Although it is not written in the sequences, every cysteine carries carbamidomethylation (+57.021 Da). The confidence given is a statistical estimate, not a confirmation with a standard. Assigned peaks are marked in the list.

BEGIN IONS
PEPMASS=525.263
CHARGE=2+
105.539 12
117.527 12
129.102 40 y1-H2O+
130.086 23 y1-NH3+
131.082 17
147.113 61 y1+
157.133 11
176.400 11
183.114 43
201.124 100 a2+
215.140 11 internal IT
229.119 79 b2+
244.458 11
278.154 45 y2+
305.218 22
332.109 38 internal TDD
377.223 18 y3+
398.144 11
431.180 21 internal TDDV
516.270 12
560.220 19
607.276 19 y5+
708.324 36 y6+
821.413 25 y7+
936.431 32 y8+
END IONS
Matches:
* IDITDDVMK, probability 99%
Molecular formula: C44H76N10O17S
Calculated monoisotopic mass: 1048.5111 Da
Intensity explained: 75%
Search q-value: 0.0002
Organism: Cupriavidus necator
Order not fixed by the main ion series: none

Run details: Organism of origin: Cupriavidus necator H16. Experimental condition: strain: Re2058/pCB113 (derived from H16); material: promoter pull-down eluate from crude protein extract; medium: mineral salts medium with canola oil and urea; treatment: promoter DNA pull-down. The proteins were cleaved with trypsin. Data acquired on Q Exactive HF. Where isotope peaks gave a fragment's charge, it was converted to its singly charged m/z.